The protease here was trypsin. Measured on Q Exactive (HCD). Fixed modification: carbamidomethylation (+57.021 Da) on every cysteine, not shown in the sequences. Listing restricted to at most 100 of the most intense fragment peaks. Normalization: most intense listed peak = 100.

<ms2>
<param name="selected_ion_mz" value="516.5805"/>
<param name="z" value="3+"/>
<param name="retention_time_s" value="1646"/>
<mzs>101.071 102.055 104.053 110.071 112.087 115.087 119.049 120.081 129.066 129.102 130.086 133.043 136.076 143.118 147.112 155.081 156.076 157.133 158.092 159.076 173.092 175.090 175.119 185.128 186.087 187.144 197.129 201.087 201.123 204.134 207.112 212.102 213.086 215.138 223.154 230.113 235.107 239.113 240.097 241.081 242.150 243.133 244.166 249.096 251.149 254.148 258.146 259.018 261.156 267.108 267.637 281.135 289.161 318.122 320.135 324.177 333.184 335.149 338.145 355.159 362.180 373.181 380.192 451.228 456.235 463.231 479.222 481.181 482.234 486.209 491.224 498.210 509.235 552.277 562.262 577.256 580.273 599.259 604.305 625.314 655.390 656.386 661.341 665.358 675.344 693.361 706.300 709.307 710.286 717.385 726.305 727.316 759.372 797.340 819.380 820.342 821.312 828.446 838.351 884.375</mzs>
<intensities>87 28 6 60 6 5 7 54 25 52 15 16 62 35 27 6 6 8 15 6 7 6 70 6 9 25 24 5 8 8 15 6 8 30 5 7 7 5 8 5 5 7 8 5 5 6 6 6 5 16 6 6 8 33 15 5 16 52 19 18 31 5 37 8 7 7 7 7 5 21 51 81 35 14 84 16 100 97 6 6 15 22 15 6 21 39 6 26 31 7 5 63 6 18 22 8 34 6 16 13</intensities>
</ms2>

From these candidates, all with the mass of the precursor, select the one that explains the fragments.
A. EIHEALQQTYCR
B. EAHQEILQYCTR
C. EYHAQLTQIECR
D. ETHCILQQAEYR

A

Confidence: 0.99
Interpreted peaks: 175.119 y_1, 335.149 y_2, 498.210 y_3, 599.259 y_4, 727.316 y_5, 243.133 b_2, 380.192 b_3, 509.235 b_4, 580.273 b_5, 693.361 b_6, 158.092 y_1-NH3, 318.122 y_2-NH3, 481.181 y_3-NH3, 709.307 y_5-H2O, 710.286 y_5-NH3, 355.159 y_5-H2O^2, 838.351 y_6-NH3, 362.180 b_3-H2O, 491.224 b_4-H2O, 562.262 b_5-H2O, 675.344 b_6-H2O, 102.055 a_1, 215.138 a_2, 552.277 a_5, 665.358 a_6, 157.133 internal AL-CO, 173.092 internal EA-CO, 185.128 internal AL, 201.087 internal EA, 212.102 internal QT-H2O, 223.154 internal IH-CO, 230.113 internal QT, 239.113 internal HE-CO, 242.150 internal LQ, 249.096 internal HE-H2O, 251.149 internal IH, 267.108 internal HE, 320.135 internal HEA-H2O, 338.145 internal HEA, 451.228 internal IHEA, 101.071 imm Q, 110.071 imm H, 112.087 imm R-NH3, 133.043 imm C(cam), 136.076 imm Y